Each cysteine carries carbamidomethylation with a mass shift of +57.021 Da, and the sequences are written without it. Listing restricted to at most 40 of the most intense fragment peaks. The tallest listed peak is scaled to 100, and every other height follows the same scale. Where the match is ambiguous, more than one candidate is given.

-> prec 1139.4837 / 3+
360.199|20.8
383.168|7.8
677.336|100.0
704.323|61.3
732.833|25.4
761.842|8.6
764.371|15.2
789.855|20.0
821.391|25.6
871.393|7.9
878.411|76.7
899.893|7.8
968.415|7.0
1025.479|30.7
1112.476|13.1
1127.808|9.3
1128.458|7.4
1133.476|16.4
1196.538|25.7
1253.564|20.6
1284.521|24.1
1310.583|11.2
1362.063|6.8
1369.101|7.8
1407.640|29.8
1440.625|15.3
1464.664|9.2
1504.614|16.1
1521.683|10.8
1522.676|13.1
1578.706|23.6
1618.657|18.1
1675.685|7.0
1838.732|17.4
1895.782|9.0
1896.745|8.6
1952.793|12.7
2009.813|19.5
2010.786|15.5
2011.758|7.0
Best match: GGSDGYGSGR(+14.02)GFGDGYNGYGGGPGGGNFGGSPGYGGGR(+14.02)
Probability: 80%
Lower-ranked matches: anything else (20%)
Observed mass: 3415.429 Da
Annotation:
360.199,y4
677.336,y7 +PGY
764.371,y8 +S
821.391,y9 +G
878.411,y10 +G
1025.479,y11 +F
1196.538,y13 +GN
1253.564,y14 +G
1310.583,y15 +G
1407.640,y16 +P
704.323,y16^2
1464.664,y17 +G
732.833,y17^2
1521.683,y18 +G
1578.706,y19 +G
789.855,y19^2
871.393,y20^2 +Y
899.893,y21^2 +G
1440.625,y32^2
1112.476,b12
1284.521,b14 +GD
1504.614,b16 +GY
1618.657,b17 +N
1675.685,b18 +G
1838.732,b19 +Y
1952.793,b21 +GG
2009.813,b22 +G
1133.476,prec-18^3
383.168,int(PGGGN)
1522.676,y18 M+1

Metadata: The sample analysed here came from Homo sapiens. Enzyme: trypsin. Fragmentation technique: HCD.